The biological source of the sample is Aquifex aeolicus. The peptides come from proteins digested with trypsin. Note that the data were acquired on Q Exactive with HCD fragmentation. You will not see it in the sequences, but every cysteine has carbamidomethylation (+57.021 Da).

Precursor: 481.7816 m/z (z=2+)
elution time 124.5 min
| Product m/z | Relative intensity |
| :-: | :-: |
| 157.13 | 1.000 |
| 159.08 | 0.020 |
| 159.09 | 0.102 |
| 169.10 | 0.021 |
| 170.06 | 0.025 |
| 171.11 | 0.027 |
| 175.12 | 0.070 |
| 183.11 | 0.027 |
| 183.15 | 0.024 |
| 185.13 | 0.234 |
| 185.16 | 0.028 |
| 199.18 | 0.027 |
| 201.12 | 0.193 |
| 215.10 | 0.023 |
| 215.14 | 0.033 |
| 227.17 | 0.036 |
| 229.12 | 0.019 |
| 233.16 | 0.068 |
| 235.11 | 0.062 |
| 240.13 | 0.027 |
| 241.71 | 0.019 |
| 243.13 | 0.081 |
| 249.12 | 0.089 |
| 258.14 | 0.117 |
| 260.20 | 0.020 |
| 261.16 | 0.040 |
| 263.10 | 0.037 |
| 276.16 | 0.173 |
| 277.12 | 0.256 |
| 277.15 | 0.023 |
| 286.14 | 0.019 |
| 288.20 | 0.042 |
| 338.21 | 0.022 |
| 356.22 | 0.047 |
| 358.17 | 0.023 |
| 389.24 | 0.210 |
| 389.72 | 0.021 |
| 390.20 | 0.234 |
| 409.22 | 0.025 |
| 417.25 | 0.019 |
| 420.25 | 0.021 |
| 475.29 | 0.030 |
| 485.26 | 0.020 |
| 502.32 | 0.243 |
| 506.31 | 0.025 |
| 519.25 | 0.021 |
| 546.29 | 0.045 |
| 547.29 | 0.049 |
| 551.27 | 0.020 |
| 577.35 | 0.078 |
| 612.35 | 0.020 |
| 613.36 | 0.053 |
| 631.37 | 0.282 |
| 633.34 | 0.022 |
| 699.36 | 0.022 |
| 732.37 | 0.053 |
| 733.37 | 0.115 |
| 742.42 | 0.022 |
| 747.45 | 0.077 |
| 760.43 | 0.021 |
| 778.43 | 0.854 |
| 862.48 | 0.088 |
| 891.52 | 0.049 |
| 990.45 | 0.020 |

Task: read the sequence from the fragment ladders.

Precursor: m/z 481.7816; charge: 2+; neutral mass: 961.549 Da.

From a start of water plus a proton (19.018), the y ions read from the C-terminal end:
y2 276.16: +257.14 = a gap that fits E + K, or R + T (order open)
y3 389.24: +113.08 = L/I
y4 502.32: +113.08 = L/I
y5 631.37: +129.05 = E
y6 778.43: +147.06 = F
y7 891.52: +113.09 = L/I
From the last y ion up to MH+: 71.04 = A

These steps get as far as ALFELL<257.14>, leaving the gaps open. Each L may be isoleucine.

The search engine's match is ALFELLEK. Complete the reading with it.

The gap of 257.14 is EK, calculated 257.138.
Whole peptide: calculated 961.548 Da, measured 961.549.

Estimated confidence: 0.99
Marked peaks:
  157.13 a2+
  185.13 b2+
  199.18 int LL-CO
  215.14 int EL-CO
  227.17 int LL
  233.16 int LF-CO
  243.13 int EL
  249.12 int FE-CO
  258.14 y2-H2O+
  261.16 int LF
  276.16 y2+
  277.12 int FE
  356.22 int ELL
  389.24 y3+
  389.72 y6++
  390.20 int LFE
  485.26 int ELLE
  502.32 y4+
  613.36 y5-H2O+
  631.37 y5+
  760.43 y6-H2O+
  778.43 y6+
  891.52 y7+